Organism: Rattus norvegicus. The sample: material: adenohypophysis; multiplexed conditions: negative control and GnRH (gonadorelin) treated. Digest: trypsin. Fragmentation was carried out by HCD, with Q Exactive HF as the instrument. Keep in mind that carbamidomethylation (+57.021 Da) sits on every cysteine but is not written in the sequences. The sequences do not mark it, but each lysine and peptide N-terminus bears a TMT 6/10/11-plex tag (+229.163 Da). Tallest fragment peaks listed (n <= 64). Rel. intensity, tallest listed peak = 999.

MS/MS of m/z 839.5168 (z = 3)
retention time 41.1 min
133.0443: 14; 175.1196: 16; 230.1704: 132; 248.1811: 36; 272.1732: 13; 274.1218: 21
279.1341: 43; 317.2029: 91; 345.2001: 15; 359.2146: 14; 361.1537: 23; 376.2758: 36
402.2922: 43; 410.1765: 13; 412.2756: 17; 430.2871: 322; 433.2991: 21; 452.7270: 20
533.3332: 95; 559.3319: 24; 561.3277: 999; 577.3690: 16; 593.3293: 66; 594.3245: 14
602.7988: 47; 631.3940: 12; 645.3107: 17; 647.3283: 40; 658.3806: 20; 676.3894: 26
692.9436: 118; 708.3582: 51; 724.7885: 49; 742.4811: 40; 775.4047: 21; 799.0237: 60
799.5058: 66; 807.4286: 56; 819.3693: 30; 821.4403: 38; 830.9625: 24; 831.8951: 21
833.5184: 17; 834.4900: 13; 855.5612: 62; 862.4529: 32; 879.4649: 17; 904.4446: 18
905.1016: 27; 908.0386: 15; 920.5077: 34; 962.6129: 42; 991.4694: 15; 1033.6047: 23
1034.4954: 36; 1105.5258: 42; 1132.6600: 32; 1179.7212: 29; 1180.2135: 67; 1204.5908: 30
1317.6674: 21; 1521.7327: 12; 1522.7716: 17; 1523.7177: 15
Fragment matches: y1 = 376.2758; y2 = 433.2991; y3 = 593.3293; y4 = 708.3582; y5 = 807.4286; y6 = 920.5077; y7 = 1033.6047; y8 = 1132.6600; y12^2+ = 908.0386; y13^3+ = 724.7885; b1 = 345.2001; b3 = 799.5058; b6^2+ = 692.9436; b7^2+ = 742.4811; b8^2+ = 799.0237; b9^2+ = 855.5612; b10^2+ = 905.1016; b11^2+ = 962.6129; a1 = 317.2029; p-H2O^3+ = 833.5184; immonium C(cam) = 133.0443; tag ion = 230.1704
Candidates, best first: {"DKPLKDVIIVDCGK": "99%"}
Monoisotopic mass: 2515.5219 Da
Protein match: Peptidyl-prolyl cis-trans isomerase B (Ppib, P24368)
Location: 191-204
Organism: Rattus norvegicus
Order taken from the database: L4-D6